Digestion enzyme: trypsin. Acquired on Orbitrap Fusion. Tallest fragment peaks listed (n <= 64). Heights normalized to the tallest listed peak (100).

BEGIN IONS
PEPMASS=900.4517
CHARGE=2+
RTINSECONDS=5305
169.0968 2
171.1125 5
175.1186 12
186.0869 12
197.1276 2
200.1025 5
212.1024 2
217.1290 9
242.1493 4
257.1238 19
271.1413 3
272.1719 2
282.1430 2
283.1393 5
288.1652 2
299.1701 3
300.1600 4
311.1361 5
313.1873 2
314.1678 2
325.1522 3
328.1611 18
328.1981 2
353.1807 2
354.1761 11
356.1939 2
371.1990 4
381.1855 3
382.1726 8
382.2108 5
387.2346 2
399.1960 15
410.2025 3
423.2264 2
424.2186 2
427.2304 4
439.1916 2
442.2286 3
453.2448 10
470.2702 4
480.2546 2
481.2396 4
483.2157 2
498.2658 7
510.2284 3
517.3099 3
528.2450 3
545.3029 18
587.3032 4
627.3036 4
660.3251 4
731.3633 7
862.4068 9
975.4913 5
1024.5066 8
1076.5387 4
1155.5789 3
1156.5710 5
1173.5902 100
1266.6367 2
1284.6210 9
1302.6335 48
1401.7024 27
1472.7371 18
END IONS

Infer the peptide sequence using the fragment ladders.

The neutral mass calculated from the precursor m/z 900.4517 and charge 2+ is 1798.889 Da.

Start at 19.018 (water plus a proton) and follow the y series from the C-terminus:
y1 175.1186: +156.1008 = R
y? 545.3029: +370.1843 = a gap, left open
y? 660.3251: +115.0222 = D
y? 731.3633: +71.0382 = A
y? 862.4068: +131.0435 = M
y? 975.4913: +113.0845 = L/I
y? 1076.5387: +101.0474 = T
y? 1173.5902: +97.0515 = P
y? 1302.6335: +129.0433 = E
y? 1401.7024: +99.0689 = V
y? 1472.7371: +71.0347 = A
Gap between the last y ion and the whole peptide (MH+): 327.16 = a gap, left open

Series: b; read from: N-terminus; start: a proton (1.007):
b? 200.1025: +199.0952 = a gap that could be A + Q
b? 328.1611: +128.0586 = Q
b? 399.1960: +71.0349 = A
b? 498.2658: +99.0698 = V
b? 627.3036: +129.0378 = E

Combined: [gap 199.0952]QAVEPTLMAD[gap 370.1843]R. These steps give only the mass of each gap. Read L as L or I.

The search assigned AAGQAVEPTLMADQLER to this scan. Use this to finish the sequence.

Gap 199.0952 -> AAG (199.096)
Gap 370.1843 -> QLE (370.185)
Peptide mass: 1798.888 Da (calculated).

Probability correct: 0.99
Annotated peaks: int(AV) (171.1125); y1 (175.1186); int(GQ) (186.0869); b3 (200.1025); int(QL) (242.1493); int(AGQ) (257.1238); int(QAV) (299.1701); b4-NH3 (311.1361); b4 (328.1611); int(GQAV) (356.1939); b5-H2O (381.1855); b5-NH3 (382.1726); b5 (399.1960); a6 (470.2702); b6-H2O (480.2546); b6-NH3 (481.2396); b6 (498.2658); y4 (545.3029); y10++ (587.3032); b7 (627.3036); y5 (660.3251); y6 (731.3633); y7 (862.4068); y8 (975.4913); y9 (1076.5387); y10-H2O (1155.5789); y10-NH3 (1156.5710); y10 (1173.5902); y11-H2O (1284.6210); y11 (1302.6335); y12 (1401.7024); y13 (1472.7371)